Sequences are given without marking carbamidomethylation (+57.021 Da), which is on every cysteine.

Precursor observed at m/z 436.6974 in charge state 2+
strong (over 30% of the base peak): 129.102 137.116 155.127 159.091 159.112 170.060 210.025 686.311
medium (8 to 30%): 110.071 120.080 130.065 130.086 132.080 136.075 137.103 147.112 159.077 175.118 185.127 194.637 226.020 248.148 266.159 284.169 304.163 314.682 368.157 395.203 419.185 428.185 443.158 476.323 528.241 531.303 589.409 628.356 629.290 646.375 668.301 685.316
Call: WGTDEEK[+8.0142] (0.99)
Monoisotopic mass: 871.3803 Da | Mass error: -0.1 ppm | Intensity explained: 38% | Source protein: Annexin A5 (ANXA5, P08758) | Residues the ladder does not order: D4-E5
Fragment assignments:
- y1-H2O+, 137.116
- y1+, 155.127
- immonium W, 159.091
- y2-H2O+, 266.159
- y2+, 284.169
- y3-H2O+, 395.203
- precursor-NH3++, 428.185
- y4+, 528.241
- y5+, 629.290
- y6-H2O+, 668.301
- y6+, 686.311

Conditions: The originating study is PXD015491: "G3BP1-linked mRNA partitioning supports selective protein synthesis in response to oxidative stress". Origin (species): Homo sapiens. Sample conditions: strain: PC-3; material: cells; extract: streptavidin pull-down of APEX-biotinylated proteins; silac mix: light empty-vector APEX control and heavy APEX-G3BP1. Proteolytic enzyme: trypsin. Fragmentation was carried out by HCD, with Orbitrap Fusion Lumos as the instrument.